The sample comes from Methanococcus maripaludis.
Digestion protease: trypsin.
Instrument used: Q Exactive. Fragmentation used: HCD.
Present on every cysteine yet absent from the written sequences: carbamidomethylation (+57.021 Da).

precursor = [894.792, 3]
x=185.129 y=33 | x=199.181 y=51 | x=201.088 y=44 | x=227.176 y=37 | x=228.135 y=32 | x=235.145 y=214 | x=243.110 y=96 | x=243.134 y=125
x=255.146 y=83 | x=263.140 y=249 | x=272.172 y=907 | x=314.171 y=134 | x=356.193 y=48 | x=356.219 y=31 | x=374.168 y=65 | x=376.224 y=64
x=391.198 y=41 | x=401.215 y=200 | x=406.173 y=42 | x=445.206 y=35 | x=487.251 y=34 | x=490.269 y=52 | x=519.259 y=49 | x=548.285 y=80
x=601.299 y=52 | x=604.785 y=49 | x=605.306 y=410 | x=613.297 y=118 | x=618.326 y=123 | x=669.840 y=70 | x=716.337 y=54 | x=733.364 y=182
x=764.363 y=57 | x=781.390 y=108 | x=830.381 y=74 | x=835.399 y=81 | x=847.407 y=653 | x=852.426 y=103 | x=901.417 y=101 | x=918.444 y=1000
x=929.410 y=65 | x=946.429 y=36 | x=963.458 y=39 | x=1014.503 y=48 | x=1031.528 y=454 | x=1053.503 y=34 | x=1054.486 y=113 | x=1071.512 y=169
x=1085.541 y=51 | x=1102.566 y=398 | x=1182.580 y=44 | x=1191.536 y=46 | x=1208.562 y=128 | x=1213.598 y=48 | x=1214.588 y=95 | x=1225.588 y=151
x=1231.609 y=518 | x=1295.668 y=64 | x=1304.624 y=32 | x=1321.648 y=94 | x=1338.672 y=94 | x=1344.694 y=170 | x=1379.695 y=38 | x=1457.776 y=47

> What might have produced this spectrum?
VYLNQYASDK[+43.0058]LIEAIANQGFEPR
P(correct): 90%

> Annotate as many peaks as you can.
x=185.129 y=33 internal AI | x=199.181 y=51 internal LI-CO | x=201.088 y=44 internal EA | x=227.176 y=37 internal LI | x=228.135 y=32 internal LN | x=235.145 y=214 a(2) | x=243.110 y=96 internal NQ | x=243.134 y=125 internal IE
x=255.146 y=83 y(2)-NH3 | x=263.140 y=249 b(2) | x=272.172 y=907 y(2) | x=314.171 y=134 internal IEA | x=356.193 y=48 internal LNQ | x=356.219 y=31 internal LIE | x=374.168 y=65 internal SDK[+43.0058] | x=376.224 y=64 b(3)
x=391.198 y=41 internal YLN | x=401.215 y=200 y(3) | x=406.173 y=42 internal NQY | x=445.206 y=35 internal ASDK[+43.0058] | x=487.251 y=34 internal SDK[+43.0058]L | x=490.269 y=52 b(4) | x=519.259 y=49 internal YLNQ | x=548.285 y=80 y(4)
x=601.299 y=52 b(5)-NH3 | x=604.785 y=49 b(10)-NH3++ | x=605.306 y=410 y(5) | x=613.297 y=118 b(10)++ | x=618.326 y=123 b(5) | x=669.840 y=70 b(11)++ | x=716.337 y=54 y(6)-NH3 | x=733.364 y=182 y(6)
x=764.363 y=57 b(6)-NH3 | x=781.390 y=108 b(6) | x=830.381 y=74 y(7)-NH3 | x=835.399 y=81 b(7)-NH3 | x=847.407 y=653 y(7) | x=852.426 y=103 b(7) | x=901.417 y=101 y(8)-NH3 | x=918.444 y=1000 y(8)
x=929.410 y=65 unknown | x=946.429 y=36 unknown | x=963.458 y=39 unknown | x=1014.503 y=48 y(9)-NH3 | x=1031.528 y=454 y(9) | x=1053.503 y=34 unknown | x=1054.486 y=113 b(9) | x=1071.512 y=169 unknown
x=1085.541 y=51 y(10)-NH3 | x=1102.566 y=398 y(10) | x=1182.580 y=44 unknown | x=1191.536 y=46 unknown | x=1208.562 y=128 b(10)-NH3 | x=1213.598 y=48 y(11)-H2O | x=1214.588 y=95 y(11)-NH3 | x=1225.588 y=151 b(10)
x=1231.609 y=518 y(11) | x=1295.668 y=64 unknown | x=1304.624 y=32 unknown | x=1321.648 y=94 b(11)-NH3 | x=1338.672 y=94 b(11) | x=1344.694 y=170 y(12) | x=1379.695 y=38 unknown | x=1457.776 y=47 y(13)

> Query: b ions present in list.
b2, b3, b4, b5, b6, b7, b9, b10 and b11.

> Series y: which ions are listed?
y2, y3, y4, y5, y6, y7, y8, y9, y10, y11, y12 and y13.